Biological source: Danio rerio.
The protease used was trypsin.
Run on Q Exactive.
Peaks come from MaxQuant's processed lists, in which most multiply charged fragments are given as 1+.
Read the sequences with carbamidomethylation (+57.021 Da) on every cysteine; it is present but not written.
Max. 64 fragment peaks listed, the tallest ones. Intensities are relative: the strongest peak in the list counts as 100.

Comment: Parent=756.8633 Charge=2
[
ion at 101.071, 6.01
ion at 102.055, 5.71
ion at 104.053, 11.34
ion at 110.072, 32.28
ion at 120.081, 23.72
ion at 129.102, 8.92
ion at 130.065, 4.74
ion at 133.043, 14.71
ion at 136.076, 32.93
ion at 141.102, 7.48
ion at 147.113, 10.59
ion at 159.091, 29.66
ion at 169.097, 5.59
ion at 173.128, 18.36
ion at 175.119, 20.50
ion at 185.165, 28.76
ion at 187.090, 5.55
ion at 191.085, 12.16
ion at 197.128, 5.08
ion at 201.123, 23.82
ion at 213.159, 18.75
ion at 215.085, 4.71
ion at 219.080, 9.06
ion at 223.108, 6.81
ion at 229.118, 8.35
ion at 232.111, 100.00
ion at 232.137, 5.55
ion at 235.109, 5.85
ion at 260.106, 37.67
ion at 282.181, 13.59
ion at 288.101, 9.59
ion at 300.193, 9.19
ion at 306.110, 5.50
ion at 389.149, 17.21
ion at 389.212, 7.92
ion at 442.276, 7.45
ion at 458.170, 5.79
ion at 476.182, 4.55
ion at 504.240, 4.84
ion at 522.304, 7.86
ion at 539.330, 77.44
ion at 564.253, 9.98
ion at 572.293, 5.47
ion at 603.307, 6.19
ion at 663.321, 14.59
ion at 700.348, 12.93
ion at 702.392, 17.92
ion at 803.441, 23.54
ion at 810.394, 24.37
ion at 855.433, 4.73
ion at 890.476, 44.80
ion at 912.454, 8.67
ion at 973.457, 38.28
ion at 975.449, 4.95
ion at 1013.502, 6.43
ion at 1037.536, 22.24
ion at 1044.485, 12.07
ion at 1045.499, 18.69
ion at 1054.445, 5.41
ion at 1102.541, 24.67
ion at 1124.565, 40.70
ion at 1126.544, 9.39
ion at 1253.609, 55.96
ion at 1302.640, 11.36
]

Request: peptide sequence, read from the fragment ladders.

With m/z 756.8633 and charge 2+, the precursor has a neutral mass of 1511.712 Da.

From the C-terminus, the y series, with water plus one proton (19.018) as its origin:
y1 175.119: +156.101 = R
y2 232.137: +57.018 = G
y4 442.276: +210.139 = a gap consistent with L/I + P
y5 539.330: +97.054 = P
y6 702.392: +163.062 = Y
y7 803.441: +101.049 = T
y8 890.476: +87.035 = S
y9 1037.536: +147.060 = F
y10 1124.565: +87.029 = S
y11 1253.609: +129.044 = E
Mass difference, last y ion to MH+: 259.11 = a gap consistent with C(+57.02) + V, or M + Q

From the N-terminus, the b series, with one proton (1.007) as its origin:
b2 260.106: +259.099 = a gap consistent with C(+57.02) + V, or M + Q
b3 389.149: +129.043 = E
b4 476.182: +87.033 = S

The steps fix <gap 259.099>ESFSTYP<gap 210.139>GR, where a mass stands for residues that they leave open.

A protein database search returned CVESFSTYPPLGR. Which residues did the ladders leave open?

259.099 Da is C(cam)V, whose residues add up to 259.099.
210.139 Da is PL, whose residues add up to 210.137.
Whole peptide: calculated 1511.708 Da, measured 1511.712.

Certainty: 99%
Annotation: 102.055 imm E; 120.081 imm F; 133.043 a1+; 136.076 imm Y; 175.119 y1+; 201.123 internal VE-CO; 229.118 internal VE; 232.111 a2+; 232.137 y2+; 235.109 internal SF; 260.106 b2+; 389.149 b3+; 442.276 y4+; 458.170 b4-H2O+; 476.182 b4+; 522.304 y5-NH3+; 539.330 y5+; 702.392 y6+; 803.441 y7+; 890.476 y8+; 1037.536 y9+; 1124.565 y10+; 1253.609 y11+